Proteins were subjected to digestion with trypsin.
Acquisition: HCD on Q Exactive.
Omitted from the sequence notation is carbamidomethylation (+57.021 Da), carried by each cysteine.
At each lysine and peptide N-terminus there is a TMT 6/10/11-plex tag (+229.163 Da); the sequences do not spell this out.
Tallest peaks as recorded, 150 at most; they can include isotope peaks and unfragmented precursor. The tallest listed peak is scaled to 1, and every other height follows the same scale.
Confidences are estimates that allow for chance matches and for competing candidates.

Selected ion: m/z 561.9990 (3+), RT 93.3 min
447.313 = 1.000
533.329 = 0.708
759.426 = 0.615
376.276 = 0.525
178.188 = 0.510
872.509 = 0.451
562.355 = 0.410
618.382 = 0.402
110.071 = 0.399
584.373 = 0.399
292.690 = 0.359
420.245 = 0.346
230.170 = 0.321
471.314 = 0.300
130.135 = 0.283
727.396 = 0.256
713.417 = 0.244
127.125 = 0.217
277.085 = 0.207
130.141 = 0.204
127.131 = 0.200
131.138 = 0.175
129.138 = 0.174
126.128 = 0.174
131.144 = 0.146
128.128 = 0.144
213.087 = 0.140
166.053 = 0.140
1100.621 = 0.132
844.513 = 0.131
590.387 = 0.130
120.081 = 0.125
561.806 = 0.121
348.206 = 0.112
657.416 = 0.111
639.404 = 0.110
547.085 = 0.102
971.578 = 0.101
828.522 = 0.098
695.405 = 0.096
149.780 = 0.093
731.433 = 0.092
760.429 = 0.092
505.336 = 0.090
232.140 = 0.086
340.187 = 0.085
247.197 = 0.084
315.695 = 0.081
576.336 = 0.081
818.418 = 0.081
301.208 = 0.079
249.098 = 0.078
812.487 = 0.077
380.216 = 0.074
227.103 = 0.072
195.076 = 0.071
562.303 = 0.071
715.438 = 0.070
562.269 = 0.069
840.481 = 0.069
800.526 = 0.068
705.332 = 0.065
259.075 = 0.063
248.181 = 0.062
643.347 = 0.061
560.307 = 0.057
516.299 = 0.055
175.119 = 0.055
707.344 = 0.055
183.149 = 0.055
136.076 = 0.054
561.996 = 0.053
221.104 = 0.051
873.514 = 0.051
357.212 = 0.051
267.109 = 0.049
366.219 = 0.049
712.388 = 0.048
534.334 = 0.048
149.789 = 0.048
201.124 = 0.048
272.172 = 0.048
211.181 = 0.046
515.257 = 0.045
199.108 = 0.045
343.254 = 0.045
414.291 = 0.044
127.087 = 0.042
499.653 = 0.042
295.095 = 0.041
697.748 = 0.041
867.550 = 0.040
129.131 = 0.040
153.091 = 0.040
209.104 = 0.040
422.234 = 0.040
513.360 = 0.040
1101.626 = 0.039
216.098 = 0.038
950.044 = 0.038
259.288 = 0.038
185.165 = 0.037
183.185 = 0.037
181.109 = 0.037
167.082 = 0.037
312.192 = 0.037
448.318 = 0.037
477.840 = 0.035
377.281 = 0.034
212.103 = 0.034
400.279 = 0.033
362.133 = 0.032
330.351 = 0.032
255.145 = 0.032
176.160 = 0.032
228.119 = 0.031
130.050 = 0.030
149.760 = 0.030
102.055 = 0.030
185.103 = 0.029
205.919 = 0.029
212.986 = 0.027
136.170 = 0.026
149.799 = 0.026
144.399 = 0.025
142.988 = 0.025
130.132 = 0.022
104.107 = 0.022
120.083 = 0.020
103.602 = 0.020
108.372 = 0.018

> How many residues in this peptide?
It contains 10 residues.

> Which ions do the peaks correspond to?
376.276  y1
447.313  y2
584.373  y3
292.690  y3++
713.417  y4
357.212  y4++
812.487  y5
576.336  y8++
420.245  b1
533.329  b2
759.426  b4
872.509  b5
971.578  b6
1100.621  b7
695.405  y4-H2O
348.206  y4-H2O++
505.336  a2
731.433  a4
844.513  a5
561.996  p+++
181.109  HA-CO internal
199.108  PE-CO internal
209.104  HA internal
227.103  PE internal
249.098  EH-H2O internal
267.109  EH internal
340.187  LPE internal
102.055  imm. E
110.071  imm. H
230.170  whole tag
126.128  reporter
127.125  reporter
127.131  reporter
128.128  reporter
129.131  reporter
129.138  reporter
130.132  reporter
130.135  reporter
130.141  reporter
131.138  reporter
131.144  reporter
377.281  y1 iso1
448.318  y2 iso1
534.334  b2 iso1
760.429  b4 iso1
873.514  b5 iso1
1101.626  b7 iso1

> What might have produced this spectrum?
W[+3.9949]LPELVEHAK
Match confidence: 0.90

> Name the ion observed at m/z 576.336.
m/z 576.336 = y8++; the last 8 residues (PELVEHAK), charge 2+.

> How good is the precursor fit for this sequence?
Calc. m/z 561.9993, error -0.6 ppm.

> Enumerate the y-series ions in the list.
y1, y2, y3, y4, y5 and y8.